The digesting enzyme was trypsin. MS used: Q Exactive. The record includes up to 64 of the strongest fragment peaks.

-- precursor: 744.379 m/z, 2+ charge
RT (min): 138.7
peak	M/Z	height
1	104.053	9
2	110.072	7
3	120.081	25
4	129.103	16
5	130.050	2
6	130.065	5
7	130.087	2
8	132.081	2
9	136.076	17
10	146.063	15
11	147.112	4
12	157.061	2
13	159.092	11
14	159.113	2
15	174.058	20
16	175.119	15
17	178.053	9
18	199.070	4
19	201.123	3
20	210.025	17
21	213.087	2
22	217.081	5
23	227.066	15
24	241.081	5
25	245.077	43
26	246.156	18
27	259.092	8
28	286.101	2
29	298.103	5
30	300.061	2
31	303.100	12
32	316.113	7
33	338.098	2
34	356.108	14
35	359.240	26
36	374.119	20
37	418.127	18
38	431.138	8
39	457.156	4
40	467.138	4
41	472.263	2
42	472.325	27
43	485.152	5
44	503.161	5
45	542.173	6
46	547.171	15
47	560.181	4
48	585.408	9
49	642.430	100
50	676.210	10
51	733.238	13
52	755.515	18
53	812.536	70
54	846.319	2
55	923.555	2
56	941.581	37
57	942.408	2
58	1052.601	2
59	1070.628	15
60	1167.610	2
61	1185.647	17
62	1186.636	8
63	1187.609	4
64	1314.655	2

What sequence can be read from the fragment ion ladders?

Precursor at m/z 744.379 and 2+, hence neutral mass 1486.743 Da.

Reading from the C-terminal end, the y series starts at water plus a proton (19.018):
y1 175.119: +156.101 = R
y2 246.156: +71.037 = A
y3 359.240: +113.084 = L/I
y4 472.325: +113.085 = L/I
y5 585.408: +113.083 = L/I
y6 642.430: +57.022 = G
y7 755.515: +113.085 = L/I
y8 812.536: +57.021 = G
y9 941.581: +129.045 = E
y10 1070.628: +129.047 = E
y11 1185.647: +115.019 = D
Delta (MH+ - last y): 302.10 = a gap that this step does not resolve

In the b series, reading runs from the N-terminus and begins at a proton (1.007):
b1 174.058: +173.051 = M with the terminal +42.01
b2 303.100: +129.042 = E
b3 418.127: +115.027 = D
b4 547.171: +129.044 = E
b5 676.210: +129.039 = E
b6 733.238: +57.028 = G
b7 846.319: +113.081 = L/I

The match is the peptide [Acetyl]-MEDEEGIGLILAR. Its calculated mass is 1486.734 Da. Telling L from I takes more than these masses.

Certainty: very likely
Peak identities: 642.43 y6+ | 812.54 y8+ | 245.08 int ED | 941.58 y9+ | 472.33 y4+ | 359.24 y3+ | 174.06 b1+ | 374.12 int EDE | 246.16 y2+ | 755.52 y7+ | 418.13 b3+ | 1185.65 y11+ | 146.06 a1+ | 227.07 int ED-H2O | 175.12 y1+ | 1070.63 y10+ | 547.17 b4+ | 356.11 int EDE-H2O | 733.24 b6+ | 303.10 b2+ | 676.21 b5+ | 585.41 y5+ | 104.05 imm M | 431.14 int DEEG | 259.09 int EE | 316.11 int EEG | 241.08 int EE-H2O | 298.10 int EEG-H2O | 217.08 int ED-CO | 503.16 int EDEE | 846.32 b7+ | 1052.60 y10-H2O+